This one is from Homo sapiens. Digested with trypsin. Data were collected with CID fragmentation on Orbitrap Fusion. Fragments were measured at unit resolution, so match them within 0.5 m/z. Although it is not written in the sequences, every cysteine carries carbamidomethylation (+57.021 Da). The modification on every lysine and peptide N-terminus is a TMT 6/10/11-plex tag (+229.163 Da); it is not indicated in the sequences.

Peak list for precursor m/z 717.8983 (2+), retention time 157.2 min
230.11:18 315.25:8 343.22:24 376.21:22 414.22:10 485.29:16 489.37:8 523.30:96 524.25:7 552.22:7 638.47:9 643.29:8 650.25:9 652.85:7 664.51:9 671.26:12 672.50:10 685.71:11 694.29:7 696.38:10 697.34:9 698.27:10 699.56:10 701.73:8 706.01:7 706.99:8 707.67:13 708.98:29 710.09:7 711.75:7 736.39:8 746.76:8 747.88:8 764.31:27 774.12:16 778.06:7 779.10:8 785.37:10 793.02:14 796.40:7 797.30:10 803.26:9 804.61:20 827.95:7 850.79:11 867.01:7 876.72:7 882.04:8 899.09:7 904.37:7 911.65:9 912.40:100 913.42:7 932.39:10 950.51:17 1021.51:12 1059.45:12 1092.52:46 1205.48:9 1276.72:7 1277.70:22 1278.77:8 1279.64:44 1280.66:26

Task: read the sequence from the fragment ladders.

In neutral form, the 2+ precursor at m/z 717.8983 has a mass of 1433.782 Da.

The y ions, taken from the C-terminus, build up from water plus a proton (19.018):
y1 376.21: +357.19 = K(+229.16)
y2 523.30: +147.09 = F
y3 638.47: +115.17 = D
y4 785.37: +146.90 = F
y5 932.39: +147.02 = F
y6 1092.52: +160.13 = C(+57.02)
From the last y ion to the whole peptide (MH+): 342.27 = L/I with the terminal +229.16

Stepping through the b ions from the N-terminus, beginning from a proton (1.007):
b1 343.22: +342.21 = L/I with the terminal +229.16
b3 650.25: +307.03 = a gap, perhaps C(+57.02) + F, or C(+57.02) + M(+15.99)
b4 797.30: +147.05 = F
b5 912.40: +115.10 = D
b6 1059.45: +147.05 = F
From the last b ion to the whole peptide (MH+ - H2O): 357.33 = K(+229.16)

Spectrum assigned to ICFFDFK (calc. 1433.778 Da). The masses do not tell L from I, so that choice is not read from the ladders.

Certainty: 99%
Marked peaks:
315.25: a1
343.22: b1
376.21: y1
485.29: b2-H2O
523.30: y2
524.25: y2 M+1
638.47: y3
650.25: b3
708.98: precursor-H2O 2+
785.37: y4
797.30: b4
912.40: b5
913.42: b5 M+1
932.39: y5
1059.45: b6
1092.52: y6